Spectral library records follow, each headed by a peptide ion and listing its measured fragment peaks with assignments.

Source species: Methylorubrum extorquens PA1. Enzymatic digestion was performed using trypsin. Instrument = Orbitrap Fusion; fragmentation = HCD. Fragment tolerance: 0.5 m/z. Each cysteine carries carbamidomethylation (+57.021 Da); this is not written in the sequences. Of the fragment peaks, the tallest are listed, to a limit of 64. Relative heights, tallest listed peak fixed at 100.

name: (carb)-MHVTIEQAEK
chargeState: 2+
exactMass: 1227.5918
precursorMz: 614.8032
mz: [1054.67, 918.54, 917.47, 908.51, 900.55, 878.01, 838.49, 819.54, 818.46, 754.50, 717.53, 695.47, 673.96, 658.22, 606.41, 605.61, 604.23, 597.14, 593.79, 593.15, 591.93, 586.42, 584.38, 570.73, 551.82, 528.56, 527.80, 526.30, 512.23, 494.29, 490.40, 475.08, 466.11, 456.96, 438.42, 426.98, 411.24, 383.20, 371.19, 369.08, 367.95, 359.19, 347.05, 343.30, 329.05, 313.03, 312.12, 295.00, 276.16, 269.09, 258.12, 241.04, 240.07, 237.14, 235.05, 209.20, 201.16, 187.03, 183.06, 159.11, 147.17, 130.19, 129.24, 110.18]
intensity: [10, 24, 61, 8, 7, 6, 6, 23, 100, 9, 15, 11, 13, 8, 30, 17, 13, 29, 8, 38, 7, 6, 11, 8, 8, 15, 70, 8, 11, 7, 6, 13, 7, 9, 7, 8, 29, 10, 7, 10, 21, 9, 10, 10, 7, 9, 93, 15, 6, 43, 7, 10, 7, 16, 9, 11, 7, 10, 7, 8, 18, 14, 13, 14]
ann: ["y9", "y8 13C", "y8", null, "y8-NH3", null, null, "y7 13C", "y7", "b6", "y6", null, null, null, null, "precursor-H2O^2+", "y5", null, null, null, null, "y5-H2O", null, null, null, null, "y9^2+", null, "b4", "b4-H2O", null, "y4", null, null, null, null, "b3", "a3", null, null, null, "y6^2+", "y3", null, "y3-H2O", null, "b2", null, "y2", null, "y2-H2O", null, null, null, null, null, null, null, null, null, "y1", "y1-NH3", "y1-H2O", "H immonium"]
Reliability: 0.85